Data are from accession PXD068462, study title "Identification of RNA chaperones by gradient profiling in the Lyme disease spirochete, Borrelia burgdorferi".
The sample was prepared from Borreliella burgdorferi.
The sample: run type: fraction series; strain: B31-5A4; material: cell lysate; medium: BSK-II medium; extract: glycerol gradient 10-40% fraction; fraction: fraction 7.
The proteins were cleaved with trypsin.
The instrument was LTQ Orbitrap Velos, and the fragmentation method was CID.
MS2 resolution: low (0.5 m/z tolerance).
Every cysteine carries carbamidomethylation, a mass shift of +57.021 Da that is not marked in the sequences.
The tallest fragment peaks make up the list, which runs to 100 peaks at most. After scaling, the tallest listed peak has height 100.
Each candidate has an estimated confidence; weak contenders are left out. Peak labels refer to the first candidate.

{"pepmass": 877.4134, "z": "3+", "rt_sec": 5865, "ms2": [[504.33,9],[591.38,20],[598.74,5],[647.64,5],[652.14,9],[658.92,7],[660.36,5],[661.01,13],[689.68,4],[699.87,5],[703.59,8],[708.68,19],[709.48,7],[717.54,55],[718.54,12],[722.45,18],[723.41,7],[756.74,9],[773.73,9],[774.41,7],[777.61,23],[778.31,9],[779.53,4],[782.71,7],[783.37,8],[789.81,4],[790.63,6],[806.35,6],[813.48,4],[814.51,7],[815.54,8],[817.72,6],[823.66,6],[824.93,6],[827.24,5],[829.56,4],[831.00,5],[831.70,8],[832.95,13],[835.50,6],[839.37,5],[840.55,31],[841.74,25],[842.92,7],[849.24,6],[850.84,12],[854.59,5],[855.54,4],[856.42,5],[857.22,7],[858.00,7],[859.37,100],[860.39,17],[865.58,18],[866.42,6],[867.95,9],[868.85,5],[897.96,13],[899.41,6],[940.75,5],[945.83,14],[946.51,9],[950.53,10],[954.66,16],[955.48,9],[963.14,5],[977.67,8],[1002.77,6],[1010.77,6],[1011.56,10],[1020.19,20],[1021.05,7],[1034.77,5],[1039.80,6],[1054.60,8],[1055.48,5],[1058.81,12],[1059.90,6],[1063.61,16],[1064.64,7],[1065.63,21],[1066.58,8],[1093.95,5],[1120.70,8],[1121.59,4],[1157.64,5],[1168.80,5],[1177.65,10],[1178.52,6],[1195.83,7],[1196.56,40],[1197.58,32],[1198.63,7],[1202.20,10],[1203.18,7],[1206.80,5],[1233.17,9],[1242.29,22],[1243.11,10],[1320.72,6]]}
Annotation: 504.33: y4, 591.38: y5, 722.45: y6, 835.50: y7, 950.53: y8, 1065.63: y9, 1196.56: y10, 814.51: b8, 977.67: b9, 1206.80: b12, 1320.72: b13, 661.01: b13(2+), 717.54: b14(2+), 783.37: b15(2+), 840.55: b16(2+), 897.96: b17(2+), 954.66: b18(2+), 1020.19: b19(2+), 1063.61: b20(2+), 1177.65: b22(2+), 652.14: b13-18(2+), 708.68: b14-18(2+), 831.70: b16-18(2+), 1054.60: b20-18(2+), 1233.17: b23-18(2+), 1242.29: b23(2+) or y23-18(2+), 723.41: y6 iso1, 1066.58: y9 iso1, 1197.58: y10 iso1
Likeliest peptide: KLIDTAGDYGTANIMDDIMSDLEK selected as M+1
P(correct): 0.90
Competing matches: none found
PTMs: none
Monoisotopic mass: 2628.2299 Da
Explained intensity: 42%
Source protein: Neutrophil activating protein A (NapA) (napA, O51633)
Residues: 125-148
Taxon: Borreliella burgdorferi